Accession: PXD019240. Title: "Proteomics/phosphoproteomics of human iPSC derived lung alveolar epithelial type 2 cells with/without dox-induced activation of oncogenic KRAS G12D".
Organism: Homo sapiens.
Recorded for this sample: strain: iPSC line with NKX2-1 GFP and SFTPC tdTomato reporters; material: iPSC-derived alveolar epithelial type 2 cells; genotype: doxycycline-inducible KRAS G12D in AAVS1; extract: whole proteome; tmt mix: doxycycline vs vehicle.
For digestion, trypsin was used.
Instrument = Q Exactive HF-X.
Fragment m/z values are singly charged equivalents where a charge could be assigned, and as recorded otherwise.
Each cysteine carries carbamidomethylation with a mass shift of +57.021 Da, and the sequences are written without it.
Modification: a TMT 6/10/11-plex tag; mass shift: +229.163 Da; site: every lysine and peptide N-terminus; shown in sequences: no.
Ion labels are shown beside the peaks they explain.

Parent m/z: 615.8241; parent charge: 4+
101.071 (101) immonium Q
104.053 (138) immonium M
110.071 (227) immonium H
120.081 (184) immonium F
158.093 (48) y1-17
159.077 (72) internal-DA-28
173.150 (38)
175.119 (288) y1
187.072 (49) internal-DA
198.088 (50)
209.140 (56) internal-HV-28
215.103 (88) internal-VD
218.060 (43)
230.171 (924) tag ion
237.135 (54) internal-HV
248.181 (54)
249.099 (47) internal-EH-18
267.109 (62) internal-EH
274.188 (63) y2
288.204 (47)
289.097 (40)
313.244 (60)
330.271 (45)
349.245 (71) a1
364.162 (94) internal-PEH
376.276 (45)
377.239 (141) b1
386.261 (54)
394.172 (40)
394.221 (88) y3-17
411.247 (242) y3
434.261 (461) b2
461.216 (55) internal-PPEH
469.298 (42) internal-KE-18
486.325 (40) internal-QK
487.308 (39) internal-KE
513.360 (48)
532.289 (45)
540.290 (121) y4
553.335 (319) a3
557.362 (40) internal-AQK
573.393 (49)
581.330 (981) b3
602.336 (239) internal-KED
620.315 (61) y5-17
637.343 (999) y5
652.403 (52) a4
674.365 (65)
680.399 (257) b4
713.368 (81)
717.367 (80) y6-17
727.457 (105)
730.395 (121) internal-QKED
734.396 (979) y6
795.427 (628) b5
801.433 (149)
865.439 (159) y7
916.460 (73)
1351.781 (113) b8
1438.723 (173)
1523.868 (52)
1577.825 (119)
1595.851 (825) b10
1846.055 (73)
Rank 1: FGFVDAQKEDMPPEHVR (confidence 0.99)
Formula: C105[13C]8H172N26[15N]2O31S
Theoretical neutral mass: 2459.2673 Da
Mass error: -0.0 ppm
Explained intensity: 86%
Cleavages seen: 13 of 16
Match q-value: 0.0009
Neutral mass: 2459.267 Da
Residues the ladder does not order: A6-K8, E9-D10